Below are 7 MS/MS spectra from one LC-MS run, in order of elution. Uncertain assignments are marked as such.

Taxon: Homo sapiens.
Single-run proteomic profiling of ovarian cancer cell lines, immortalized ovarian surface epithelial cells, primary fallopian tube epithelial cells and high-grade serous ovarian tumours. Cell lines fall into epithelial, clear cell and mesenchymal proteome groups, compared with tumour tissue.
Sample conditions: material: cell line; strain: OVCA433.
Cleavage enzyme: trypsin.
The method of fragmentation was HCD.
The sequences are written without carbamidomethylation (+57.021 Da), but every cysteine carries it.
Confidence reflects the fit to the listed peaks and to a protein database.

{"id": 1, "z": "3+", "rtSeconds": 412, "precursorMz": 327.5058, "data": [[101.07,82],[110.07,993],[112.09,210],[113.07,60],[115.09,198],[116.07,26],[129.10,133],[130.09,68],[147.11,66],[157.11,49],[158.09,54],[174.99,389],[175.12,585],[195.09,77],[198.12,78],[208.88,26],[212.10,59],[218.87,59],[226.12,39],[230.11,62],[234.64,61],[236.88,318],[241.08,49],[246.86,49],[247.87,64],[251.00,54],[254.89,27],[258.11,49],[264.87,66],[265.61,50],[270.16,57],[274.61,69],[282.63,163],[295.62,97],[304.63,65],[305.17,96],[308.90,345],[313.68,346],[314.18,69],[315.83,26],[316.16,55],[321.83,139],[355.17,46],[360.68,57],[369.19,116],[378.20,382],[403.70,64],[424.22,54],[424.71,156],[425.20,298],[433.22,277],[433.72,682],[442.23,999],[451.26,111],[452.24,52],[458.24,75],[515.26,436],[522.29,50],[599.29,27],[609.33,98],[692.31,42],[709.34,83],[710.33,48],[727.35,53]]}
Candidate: PQESAHRR
Assignment confidence: high, 99%
Molecular formula: C39H65N17O13; Theoretical neutral mass: 979.4948 Da; Backbone bonds with an ion: 6 of 7; Species: Homo sapiens
Explained peaks:
101.07: Imm-Q
110.07: Imm-H
112.09: Imm-R-NH3
157.11: y1-H2O
158.09: y1-NH3
175.12: y1
198.12: a2
226.12: b2
230.11: internal QE-CO
234.64: y3^2+
258.11: internal QE
270.16: y4^2+
305.17: y5-NH3^2+
313.68: y5^2+
321.83: prec-NH3^3+
369.19: y6-H2O^2+
378.20: y6^2+
403.70: b7^2+
433.22: y7-H2O^2+
433.72: y7-NH3^2+
442.23: y7^2+
451.26: y3-NH3
452.24: internal SAHR
522.29: y4-NH3
609.33: y5-NH3

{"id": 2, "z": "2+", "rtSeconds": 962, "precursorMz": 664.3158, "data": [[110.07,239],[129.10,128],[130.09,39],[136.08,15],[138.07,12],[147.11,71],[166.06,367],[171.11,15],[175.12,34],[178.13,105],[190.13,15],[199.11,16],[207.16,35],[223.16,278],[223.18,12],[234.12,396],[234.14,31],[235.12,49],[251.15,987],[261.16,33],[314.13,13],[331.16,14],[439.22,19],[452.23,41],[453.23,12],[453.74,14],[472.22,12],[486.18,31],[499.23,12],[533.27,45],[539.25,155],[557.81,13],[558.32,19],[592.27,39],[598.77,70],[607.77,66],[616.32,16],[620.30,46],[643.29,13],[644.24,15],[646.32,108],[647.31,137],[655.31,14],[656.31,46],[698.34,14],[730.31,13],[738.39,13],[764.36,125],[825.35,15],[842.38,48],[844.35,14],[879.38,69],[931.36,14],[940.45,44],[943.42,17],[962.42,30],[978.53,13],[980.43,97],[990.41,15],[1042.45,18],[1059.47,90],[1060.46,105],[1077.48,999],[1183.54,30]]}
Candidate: LHPTDGSSGQNSK
Assignment confidence: high, 99%
Molecular formula: C53H86N18O22; Theoretical neutral mass: 1326.6164 Da; Backbone bonds with an ion: 9 of 12; Species: Homo sapiens
Explained peaks:
110.07: Imm-H
129.10: y1-H2O
130.09: y1-NH3
147.11: y1
171.11: internal PT-CO
199.11: internal PT
223.16: a2
234.14: y2
251.15: b2
314.13: internal PTD
331.16: y3-NH3
533.27: y5
539.25: y11^2+
598.77: y12-H2O^2+
607.77: y12^2+
620.30: y6
655.31: prec-H2O^2+
764.36: y8
879.38: y9
962.42: b10-H2O
980.43: b10
1059.47: y11-H2O
1060.46: y11-NH3
1077.48: y11

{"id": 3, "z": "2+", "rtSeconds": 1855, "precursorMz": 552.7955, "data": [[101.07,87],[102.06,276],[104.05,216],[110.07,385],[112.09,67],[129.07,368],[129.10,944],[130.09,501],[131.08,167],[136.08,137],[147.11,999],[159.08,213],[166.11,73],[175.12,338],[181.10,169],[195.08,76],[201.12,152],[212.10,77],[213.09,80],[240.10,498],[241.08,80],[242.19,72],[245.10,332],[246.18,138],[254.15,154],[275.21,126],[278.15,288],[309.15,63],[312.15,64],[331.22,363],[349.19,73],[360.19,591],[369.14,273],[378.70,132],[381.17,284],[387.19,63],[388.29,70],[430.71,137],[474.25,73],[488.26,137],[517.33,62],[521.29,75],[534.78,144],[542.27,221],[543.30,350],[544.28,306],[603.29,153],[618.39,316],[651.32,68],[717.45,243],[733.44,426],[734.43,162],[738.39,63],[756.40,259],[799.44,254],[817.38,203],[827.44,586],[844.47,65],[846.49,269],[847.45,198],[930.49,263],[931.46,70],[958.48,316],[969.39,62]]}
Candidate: EQEVTELKK with an M+1 precursor
Assignment confidence: medium, 70%
Also possible: EQ[Deamidated]EVTELKK (very low, 15%)
The extra dalton could be deamidation or an isotope peak.
Species: Homo sapiens
Explained peaks for the leading candidate:
101.07: Imm-Q
102.06: a1
129.10: y1-H2O
130.09: y1-NH3
147.11: y1
240.10: b2-H2O
241.08: b2-NH3
275.21: y2
369.14: b3-H2O
388.29: y3
517.33: y4
543.30: prec-H2O^2+
618.39: y5
717.45: y6
846.49: y7

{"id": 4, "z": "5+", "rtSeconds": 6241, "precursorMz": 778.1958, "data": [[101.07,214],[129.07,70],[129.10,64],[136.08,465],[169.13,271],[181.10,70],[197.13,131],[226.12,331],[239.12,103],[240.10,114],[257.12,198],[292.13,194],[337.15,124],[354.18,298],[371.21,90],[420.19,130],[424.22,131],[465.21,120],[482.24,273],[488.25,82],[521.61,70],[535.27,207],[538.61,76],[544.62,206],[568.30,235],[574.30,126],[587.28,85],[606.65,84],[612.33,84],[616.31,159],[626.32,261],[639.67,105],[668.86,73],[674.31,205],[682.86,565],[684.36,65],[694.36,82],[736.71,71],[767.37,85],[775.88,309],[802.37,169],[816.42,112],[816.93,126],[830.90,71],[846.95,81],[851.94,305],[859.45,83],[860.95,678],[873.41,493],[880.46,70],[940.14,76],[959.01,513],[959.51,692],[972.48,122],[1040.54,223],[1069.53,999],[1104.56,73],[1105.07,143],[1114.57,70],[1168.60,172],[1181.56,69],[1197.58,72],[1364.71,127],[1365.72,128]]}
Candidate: RPLEQQQPHHIPTSAPVYQQPQQQPVAQSYGGYK with an M+1 precursor
Assignment confidence: fairly high, 90%
Molecular formula: C173H261N51O52; Theoretical neutral mass: 3884.9347 Da; Backbone bonds with an ion: 18 of 33; Species: Homo sapiens
Explained peaks:
101.07: Imm-Q
129.10: y1-H2O
136.08: Imm-Y
169.13: internal PV-CO
197.13: internal PV
226.12: internal QP
257.12: internal QQ
292.13: internal YQ
354.18: internal QQP
420.19: internal YQQ
424.22: y4
482.24: internal QQQP
488.25: internal PVYQ
521.61: b13^3+
535.27: y10^2+
574.30: b15^3+
587.28: y5
606.65: b16^3+
616.31: internal PVYQQ
626.32: b10^2+
639.67: b17^3+
674.31: y6
682.86: b11^2+
736.71: b19^3+
767.37: y14-NH3^2+
775.88: y14^2+
802.37: y7
816.42: b14-H2O^2+
816.93: b14-H2O^2+ isotope
830.90: y15-H2O^2+
851.94: b15-H2O^2+
860.95: b15^2+
873.41: y8
880.46: b7
959.01: b17^2+
959.51: b8-H2O
972.48: y9
1040.54: b18^2+
1069.53: y10
1104.56: b19^2+
1105.07: b19^2+ isotope
1114.57: b9
1168.60: b20^2+
1364.71: b11
1365.72: b11 isotope

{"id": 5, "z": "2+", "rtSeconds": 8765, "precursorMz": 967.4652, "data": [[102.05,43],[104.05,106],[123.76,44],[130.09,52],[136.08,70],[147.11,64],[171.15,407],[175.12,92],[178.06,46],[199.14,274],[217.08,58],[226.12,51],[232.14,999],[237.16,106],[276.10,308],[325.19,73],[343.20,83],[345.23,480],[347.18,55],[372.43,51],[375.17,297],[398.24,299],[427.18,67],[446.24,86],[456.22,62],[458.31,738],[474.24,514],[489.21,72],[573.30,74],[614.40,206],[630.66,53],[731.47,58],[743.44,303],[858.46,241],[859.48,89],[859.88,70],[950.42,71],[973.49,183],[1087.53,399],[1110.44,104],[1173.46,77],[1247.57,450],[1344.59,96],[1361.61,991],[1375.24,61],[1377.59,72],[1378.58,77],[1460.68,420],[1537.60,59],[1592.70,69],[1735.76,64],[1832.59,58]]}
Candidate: VVSGMVNCNDDQ[Deamidated]GVLLGR
Assignment confidence: high, 99%
Molecular formula: C78H132N24O29S2; Theoretical neutral mass: 1932.9033 Da; Backbone bonds with an ion: 14 of 17; Species: Homo sapiens
Explained peaks:
104.05: Imm-M
171.15: a2
175.12: y1
199.14: b2
232.14: y2
276.10: internal SGM
325.19: b4-H2O
343.20: b4
345.23: y3
375.17: internal VSGM
446.24: a5
456.22: b5-H2O
458.31: y4
474.24: b5
573.30: b6
614.40: y6
743.44: y7
858.46: y8
859.88: y16-NH3^2+
973.49: y9
1087.53: y10
1173.46: b11-H2O
1247.57: y11
1344.59: y12-NH3
1361.61: y12
1460.68: y13
1735.76: y16

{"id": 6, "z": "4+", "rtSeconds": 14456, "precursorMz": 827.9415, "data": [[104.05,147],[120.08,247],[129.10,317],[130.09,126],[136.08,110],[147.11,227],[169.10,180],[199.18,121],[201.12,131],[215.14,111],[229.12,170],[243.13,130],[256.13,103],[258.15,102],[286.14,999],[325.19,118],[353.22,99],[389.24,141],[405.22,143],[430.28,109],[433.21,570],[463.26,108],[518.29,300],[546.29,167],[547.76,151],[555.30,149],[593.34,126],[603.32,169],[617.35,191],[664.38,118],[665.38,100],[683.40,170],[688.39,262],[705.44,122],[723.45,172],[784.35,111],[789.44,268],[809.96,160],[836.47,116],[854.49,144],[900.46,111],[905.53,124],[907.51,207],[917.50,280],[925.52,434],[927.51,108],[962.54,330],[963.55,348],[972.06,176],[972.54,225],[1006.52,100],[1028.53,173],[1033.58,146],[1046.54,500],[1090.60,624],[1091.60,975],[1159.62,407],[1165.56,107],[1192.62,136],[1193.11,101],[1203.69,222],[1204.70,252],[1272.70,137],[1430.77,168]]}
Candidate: ELKPVGVMAPASGPASTDAVSALLEQTAVELEK
Assignment confidence: fairly high, 90%
Molecular formula: C144H242N36O50S; Theoretical neutral mass: 3307.7221 Da; Backbone bonds with an ion: 15 of 32; Species: Homo sapiens
Explained peaks:
104.05: Imm-M
129.10: y1-H2O
130.09: y1-NH3
147.11: y1
215.14: a2
243.13: b2
256.13: internal PAS
258.15: y2-H2O
286.14: internal DAV
353.22: b3-H2O
389.24: y3
463.26: b9^2+
518.29: y4
555.30: internal PVGVMA
617.35: y5
688.39: y6
705.44: b7-H2O
723.45: b7
789.44: y7
836.47: b8-H2O
854.49: b8
900.46: y8-NH3
907.51: b9-H2O
917.50: y8
925.52: b9
1028.53: y9-H2O
1046.54: y9
1159.62: y10
1192.62: y24^2+
1272.70: y11
1430.77: y13

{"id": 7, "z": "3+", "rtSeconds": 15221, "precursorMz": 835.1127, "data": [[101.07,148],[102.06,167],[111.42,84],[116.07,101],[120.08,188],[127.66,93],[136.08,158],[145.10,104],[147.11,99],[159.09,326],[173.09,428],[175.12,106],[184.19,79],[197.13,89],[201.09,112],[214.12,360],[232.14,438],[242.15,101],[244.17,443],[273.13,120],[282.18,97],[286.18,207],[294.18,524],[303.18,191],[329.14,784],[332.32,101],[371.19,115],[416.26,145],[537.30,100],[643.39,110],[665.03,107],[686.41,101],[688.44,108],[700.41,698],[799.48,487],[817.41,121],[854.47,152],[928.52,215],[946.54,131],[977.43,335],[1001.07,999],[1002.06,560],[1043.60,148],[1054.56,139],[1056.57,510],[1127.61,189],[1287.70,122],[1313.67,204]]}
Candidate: [Carbamyl]-MVNDPPVPALLWAQEVGQVLAGR
Assignment confidence: high, 99%
Molecular formula: C112H179N31O32S; Theoretical neutral mass: 2502.3053 Da; Backbone bonds with an ion: 12 of 22; Species: Homo sapiens
Explained peaks:
101.07: Imm-Q
102.06: Imm-E
159.09: Imm-W
175.12: y1
232.14: y2
242.15: internal LAG
282.18: internal PAL
294.18: internal PPV
303.18: y3
329.14: internal VND
416.26: y4
643.39: y6
700.41: y7
799.48: y8
854.47: y16^2+
928.52: y9
1001.07: y19^2+
1056.57: y10
1127.61: y11